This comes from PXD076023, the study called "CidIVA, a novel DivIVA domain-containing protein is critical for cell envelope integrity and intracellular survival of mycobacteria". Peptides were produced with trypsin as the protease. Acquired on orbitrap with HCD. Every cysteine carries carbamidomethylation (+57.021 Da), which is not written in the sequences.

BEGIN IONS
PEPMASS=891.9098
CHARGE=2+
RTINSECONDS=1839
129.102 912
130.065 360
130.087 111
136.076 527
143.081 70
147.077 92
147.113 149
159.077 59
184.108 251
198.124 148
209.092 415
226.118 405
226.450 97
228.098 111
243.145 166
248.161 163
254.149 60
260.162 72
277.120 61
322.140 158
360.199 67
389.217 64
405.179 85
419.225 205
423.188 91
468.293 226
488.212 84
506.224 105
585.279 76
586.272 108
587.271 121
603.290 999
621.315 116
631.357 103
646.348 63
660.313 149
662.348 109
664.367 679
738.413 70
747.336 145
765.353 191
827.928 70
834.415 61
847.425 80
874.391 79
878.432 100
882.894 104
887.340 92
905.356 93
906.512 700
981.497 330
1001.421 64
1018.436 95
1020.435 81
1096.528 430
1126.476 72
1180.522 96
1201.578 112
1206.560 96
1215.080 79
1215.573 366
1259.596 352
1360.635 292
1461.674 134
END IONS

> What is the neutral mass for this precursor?
M = (m/z − 1.00728) × 2 = 1781.805 Da.

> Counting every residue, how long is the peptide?
The peptide has 17 residues.

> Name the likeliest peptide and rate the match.
1. TGYTTYDGGFVNTASTK (confidence 0.99)

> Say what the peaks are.
129.102: y1-H2O+; 136.076: immonium Y; 1096.528: y11+; 1259.596: y12+; 981.497: y10+; 1360.635: y13+; 248.161: y2+; 322.140: b3+; 147.113: y1+; 1461.674: y14+; 621.315: y6+; 130.087: y1-NH3+; 506.224: b5-H2O+; 882.894: precursor-H2O++; 423.188: b4+; 405.179: b4-H2O+; 159.077: b2+

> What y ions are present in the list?
y1, y2, y6, y10, y11, y12, y13 and y14.